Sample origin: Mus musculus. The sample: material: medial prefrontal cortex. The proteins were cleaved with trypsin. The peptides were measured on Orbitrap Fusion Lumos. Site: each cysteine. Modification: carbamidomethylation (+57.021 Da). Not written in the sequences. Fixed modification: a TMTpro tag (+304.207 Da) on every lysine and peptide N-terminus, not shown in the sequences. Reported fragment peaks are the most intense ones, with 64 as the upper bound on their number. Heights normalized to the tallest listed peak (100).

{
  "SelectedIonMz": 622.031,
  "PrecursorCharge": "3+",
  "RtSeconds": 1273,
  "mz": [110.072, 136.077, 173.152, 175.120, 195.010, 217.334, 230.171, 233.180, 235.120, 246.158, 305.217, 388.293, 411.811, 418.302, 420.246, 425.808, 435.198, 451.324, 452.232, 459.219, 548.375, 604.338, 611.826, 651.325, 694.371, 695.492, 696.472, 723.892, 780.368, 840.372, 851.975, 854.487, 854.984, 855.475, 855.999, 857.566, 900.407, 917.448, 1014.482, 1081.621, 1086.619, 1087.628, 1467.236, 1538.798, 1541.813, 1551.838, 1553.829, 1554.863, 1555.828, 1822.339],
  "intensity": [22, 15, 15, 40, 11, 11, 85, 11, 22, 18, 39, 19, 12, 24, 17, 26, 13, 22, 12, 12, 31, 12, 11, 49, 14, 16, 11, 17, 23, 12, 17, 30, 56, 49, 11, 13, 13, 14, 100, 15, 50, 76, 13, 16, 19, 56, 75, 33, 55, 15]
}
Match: LKPHEAQNYR
Certainty: very high
Could also be: none in contention
Modifications: only the fixed ones
Calculated monoisotopic mass: 1863.0612 Da
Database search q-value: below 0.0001
Protein: Transmembrane protein 163 (Tmem163, Q8C996)
Protein's organism: Mus musculus
Observed mass: 1863.071 Da
Residues the ladder does not order: A6-Q7, N8-Y9
Marked peaks: y8 = 1014.48 | y5 = 651.33 | y1 = 175.12 | cleaved tag = 305.22 | b2²⁺ = 425.81 | b1 = 418.30 | y6 = 780.37 | immonium H = 110.07 | y9²⁺ = 723.89 | immonium Y = 136.08 | y7-NH3 = 900.41 | y3-NH3 = 435.20 | y7²⁺ = 459.22 | y3 = 452.23